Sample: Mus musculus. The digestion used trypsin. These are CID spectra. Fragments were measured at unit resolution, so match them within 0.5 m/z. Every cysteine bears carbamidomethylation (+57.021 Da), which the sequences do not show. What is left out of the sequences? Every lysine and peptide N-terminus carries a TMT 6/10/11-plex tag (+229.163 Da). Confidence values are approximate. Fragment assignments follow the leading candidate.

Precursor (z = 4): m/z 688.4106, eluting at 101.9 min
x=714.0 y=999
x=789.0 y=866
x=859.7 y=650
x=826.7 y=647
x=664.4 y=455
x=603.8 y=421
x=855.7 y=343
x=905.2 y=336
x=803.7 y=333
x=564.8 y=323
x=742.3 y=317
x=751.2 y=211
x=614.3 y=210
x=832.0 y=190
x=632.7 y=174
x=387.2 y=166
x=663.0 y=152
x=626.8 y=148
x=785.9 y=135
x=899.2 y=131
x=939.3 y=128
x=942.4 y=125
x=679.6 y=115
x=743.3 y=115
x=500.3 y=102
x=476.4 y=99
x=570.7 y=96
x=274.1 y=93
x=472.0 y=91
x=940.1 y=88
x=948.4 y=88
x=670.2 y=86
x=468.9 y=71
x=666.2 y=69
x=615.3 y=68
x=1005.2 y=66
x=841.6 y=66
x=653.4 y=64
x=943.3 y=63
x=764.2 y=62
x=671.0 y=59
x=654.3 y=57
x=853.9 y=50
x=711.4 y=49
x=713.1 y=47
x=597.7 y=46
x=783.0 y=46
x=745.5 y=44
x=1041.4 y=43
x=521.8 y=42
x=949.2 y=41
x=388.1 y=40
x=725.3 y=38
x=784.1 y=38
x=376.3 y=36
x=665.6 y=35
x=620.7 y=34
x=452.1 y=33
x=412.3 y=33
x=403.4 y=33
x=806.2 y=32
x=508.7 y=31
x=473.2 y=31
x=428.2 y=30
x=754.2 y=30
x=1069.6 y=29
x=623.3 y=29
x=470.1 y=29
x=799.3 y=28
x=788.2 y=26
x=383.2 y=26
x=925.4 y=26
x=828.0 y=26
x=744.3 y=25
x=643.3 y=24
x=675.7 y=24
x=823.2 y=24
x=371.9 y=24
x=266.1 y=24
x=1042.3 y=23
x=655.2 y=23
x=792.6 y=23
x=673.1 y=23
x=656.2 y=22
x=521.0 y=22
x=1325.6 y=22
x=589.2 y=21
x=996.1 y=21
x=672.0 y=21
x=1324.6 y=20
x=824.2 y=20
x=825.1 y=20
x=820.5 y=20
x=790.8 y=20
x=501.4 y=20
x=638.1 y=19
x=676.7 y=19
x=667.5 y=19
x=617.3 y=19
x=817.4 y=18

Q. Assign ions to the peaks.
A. 714.0 is b8++, 855.7 is b11++ or y7, 905.2 is b12++, 742.3 is y6, 614.3 is y5, 387.2 is y3, 663.0 is y12++, 899.2 is y14++, 942.4 is y8, 743.3 is y6 M+1, 500.3 is y4, 570.7 is y10++, 274.1 is y2, 472.0 is y8++, 948.4 is b13++, 615.3 is y5 M+1, 1005.2 is b14++, 653.4 is b3, 943.3 is y8 M+1, 388.1 is y3 M+1, 1069.6 is b7, 1324.6 is y12, 501.4 is y4 M+1

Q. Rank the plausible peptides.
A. {"YIFTSLDKPSVVSLQNLIVR": "very strong, 99%"}